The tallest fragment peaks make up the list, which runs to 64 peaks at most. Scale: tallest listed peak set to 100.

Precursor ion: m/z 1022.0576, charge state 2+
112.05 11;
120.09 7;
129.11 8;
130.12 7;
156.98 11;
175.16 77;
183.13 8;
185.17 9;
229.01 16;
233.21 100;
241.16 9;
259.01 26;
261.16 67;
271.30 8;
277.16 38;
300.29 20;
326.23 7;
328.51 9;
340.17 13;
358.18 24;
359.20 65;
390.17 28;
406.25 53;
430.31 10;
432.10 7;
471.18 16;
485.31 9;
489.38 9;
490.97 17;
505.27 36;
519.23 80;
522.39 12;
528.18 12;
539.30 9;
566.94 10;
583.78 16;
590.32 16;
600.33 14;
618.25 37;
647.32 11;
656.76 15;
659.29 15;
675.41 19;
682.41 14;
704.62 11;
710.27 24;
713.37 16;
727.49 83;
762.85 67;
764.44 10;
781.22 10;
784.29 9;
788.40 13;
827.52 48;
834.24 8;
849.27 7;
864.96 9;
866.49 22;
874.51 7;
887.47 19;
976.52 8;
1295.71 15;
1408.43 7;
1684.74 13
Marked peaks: 120.09: imm. F; 175.16: y1; 233.21: a2; 261.16: b2; 359.20: y3; 390.17: b3; 471.18: y4-NH3; 519.23: b4; 522.39: y9^2; 590.32: a5; 600.33: b5-H2O; 618.25: b5; 656.76: y12^2; 704.62: y13-H2O^2; 713.37: b6-H2O; 727.49: y7; 762.85: y14^2; 788.40: b7; 827.52: y15^2; 866.49: y8-NH3; 887.47: b8; 1295.71: y12-NH3; 1684.74: b15
Top candidate: LFEEVLGVIC[Carbamidomethyl]RPAAEALR
Conf.: favoured, 75%
Close rivals: LFEEVLGVLC[Carbamidomethyl]RPAAEALR [outside chance, 25%]
I/L variants: identical fragment masses.
Measured neutral mass: 2042.101 Da

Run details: Digestion protease: trypsin. The instrument in this experiment was Orbitrap Fusion Lumos. Fragment tolerance: 0.5 m/z.